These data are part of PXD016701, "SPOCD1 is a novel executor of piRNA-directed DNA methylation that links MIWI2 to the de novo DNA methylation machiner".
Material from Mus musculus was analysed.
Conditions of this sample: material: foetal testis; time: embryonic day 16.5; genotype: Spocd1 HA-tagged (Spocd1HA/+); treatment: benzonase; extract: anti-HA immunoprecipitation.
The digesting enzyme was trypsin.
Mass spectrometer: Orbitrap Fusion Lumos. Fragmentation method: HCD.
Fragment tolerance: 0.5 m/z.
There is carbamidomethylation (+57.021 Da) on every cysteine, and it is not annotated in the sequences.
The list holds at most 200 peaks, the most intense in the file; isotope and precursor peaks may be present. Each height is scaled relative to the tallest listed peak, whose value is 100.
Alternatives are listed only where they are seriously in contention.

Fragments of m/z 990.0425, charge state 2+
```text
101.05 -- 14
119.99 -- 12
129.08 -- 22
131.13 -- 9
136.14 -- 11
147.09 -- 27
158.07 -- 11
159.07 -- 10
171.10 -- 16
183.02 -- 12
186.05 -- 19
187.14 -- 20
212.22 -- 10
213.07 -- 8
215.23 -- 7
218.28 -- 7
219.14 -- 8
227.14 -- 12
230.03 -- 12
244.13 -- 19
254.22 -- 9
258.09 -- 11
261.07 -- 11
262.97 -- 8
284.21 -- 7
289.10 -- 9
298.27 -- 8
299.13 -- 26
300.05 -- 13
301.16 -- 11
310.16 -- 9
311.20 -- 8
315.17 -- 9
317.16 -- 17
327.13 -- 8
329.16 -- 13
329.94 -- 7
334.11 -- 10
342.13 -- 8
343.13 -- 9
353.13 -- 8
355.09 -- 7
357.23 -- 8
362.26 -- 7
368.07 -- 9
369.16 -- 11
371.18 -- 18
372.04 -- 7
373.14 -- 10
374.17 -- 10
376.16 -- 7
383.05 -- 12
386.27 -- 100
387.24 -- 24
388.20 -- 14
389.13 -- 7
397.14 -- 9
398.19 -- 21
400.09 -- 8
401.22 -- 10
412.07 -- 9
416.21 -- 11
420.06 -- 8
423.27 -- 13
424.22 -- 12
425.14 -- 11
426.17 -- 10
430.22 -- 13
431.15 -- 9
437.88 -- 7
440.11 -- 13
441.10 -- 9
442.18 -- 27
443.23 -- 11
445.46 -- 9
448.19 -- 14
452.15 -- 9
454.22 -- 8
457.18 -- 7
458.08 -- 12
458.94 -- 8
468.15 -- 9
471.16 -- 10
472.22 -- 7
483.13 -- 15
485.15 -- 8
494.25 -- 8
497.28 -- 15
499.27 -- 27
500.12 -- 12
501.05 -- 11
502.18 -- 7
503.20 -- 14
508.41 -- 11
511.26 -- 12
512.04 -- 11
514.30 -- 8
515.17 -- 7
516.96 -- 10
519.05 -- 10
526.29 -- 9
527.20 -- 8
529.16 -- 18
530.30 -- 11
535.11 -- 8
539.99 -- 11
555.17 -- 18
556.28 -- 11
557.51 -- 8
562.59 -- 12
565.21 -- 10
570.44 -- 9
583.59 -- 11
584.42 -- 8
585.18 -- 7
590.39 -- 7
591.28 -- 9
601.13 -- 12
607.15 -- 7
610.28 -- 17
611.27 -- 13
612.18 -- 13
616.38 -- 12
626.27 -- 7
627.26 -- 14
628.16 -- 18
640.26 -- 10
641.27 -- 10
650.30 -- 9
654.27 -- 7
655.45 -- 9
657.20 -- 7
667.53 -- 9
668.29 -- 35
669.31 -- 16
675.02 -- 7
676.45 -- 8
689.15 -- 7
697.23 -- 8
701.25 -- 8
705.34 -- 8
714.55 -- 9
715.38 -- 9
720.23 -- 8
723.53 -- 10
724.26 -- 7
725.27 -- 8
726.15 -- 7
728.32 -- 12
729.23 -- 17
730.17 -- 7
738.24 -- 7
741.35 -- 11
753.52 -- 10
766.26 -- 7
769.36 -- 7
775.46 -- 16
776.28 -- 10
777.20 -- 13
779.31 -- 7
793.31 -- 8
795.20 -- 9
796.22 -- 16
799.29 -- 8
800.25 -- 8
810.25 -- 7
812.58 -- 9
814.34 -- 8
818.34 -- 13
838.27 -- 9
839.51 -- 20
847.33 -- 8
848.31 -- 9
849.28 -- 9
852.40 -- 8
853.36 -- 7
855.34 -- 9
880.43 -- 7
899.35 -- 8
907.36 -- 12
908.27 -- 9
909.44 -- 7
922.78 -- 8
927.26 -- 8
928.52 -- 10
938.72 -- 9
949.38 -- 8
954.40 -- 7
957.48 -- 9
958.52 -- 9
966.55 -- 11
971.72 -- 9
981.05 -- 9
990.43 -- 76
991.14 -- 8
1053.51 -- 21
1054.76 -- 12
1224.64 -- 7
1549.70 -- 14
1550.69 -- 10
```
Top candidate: GELSAAVQGLPSQELLPAAK
Confidence in the match: 0.98
PTMs: none
Calculated monoisotopic mass: 1978.0735 Da
Precursor mass error: -1.5 ppm
Share of listed intensity explained: 17%
Bond coverage: 11 of 19
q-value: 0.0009
Fragment assignments: y(1) 147.09, y(2) 218.28, y(3) 289.10, y(4) 386.27, y(5) 499.27, y(7) 741.35, y(10) 1053.51, y(13)++ 676.45, b(2) 187.14, b(5) 458.08, b(6) 529.16, b(7) 628.16, y(1)-H2O 129.08, y(8)-NH3 852.40, b(5)-H2O 440.11, b(6)-H2O 511.26, b(7)-H2O 610.28, b(8)-H2O 738.24, a(5) 430.22, a(8) 728.32, b(4)-H2O or y(4)-NH3 369.16, p-H2O++ 981.05